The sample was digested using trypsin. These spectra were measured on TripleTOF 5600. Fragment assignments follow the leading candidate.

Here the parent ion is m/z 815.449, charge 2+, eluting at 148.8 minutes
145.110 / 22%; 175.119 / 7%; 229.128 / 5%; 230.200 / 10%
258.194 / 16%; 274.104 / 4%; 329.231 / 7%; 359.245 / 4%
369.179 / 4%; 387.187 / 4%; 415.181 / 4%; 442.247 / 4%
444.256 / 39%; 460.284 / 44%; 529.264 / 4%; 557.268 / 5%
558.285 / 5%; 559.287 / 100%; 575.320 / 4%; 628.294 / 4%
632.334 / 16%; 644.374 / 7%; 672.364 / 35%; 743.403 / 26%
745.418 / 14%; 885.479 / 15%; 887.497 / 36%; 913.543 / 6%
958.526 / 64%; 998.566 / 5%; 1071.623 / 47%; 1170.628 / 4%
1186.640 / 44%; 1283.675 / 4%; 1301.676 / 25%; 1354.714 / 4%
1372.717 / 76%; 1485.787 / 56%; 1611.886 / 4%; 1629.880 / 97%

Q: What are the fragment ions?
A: 175.12 (y(1)); 359.25 (y(3)); 460.28 (y(4)); 575.32 (y(5)); 632.33 (y(6)); 745.42 (y(7)); 887.50 (y(9)); 958.53 (y(10)); 1071.62 (y(11)); 1186.64 (y(12)); 1301.68 (y(13)); 1372.72 (y(14)); 258.19 (b(1)); 329.23 (b(2)); 444.26 (b(3)); 559.29 (b(4)); 672.36 (b(5)); 743.40 (b(6)); 885.48 (b(8)); 998.57 (b(9)); 1170.63 (b(11)); 229.13 (y(2)-17); 558.29 (y(5)-17); 1283.68 (y(13)-18); 1354.71 (y(14)-18); 230.20 (a(1)); 644.37 (a(5)); 274.10 (int(GDT)); 387.19 (int(IGDT)); 415.18 (int(ADDI)); 145.11 (cleaved tag)

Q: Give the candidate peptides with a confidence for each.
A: (itraq4)-IADDIAAAIGDTIAR
Confidence: firm, 99%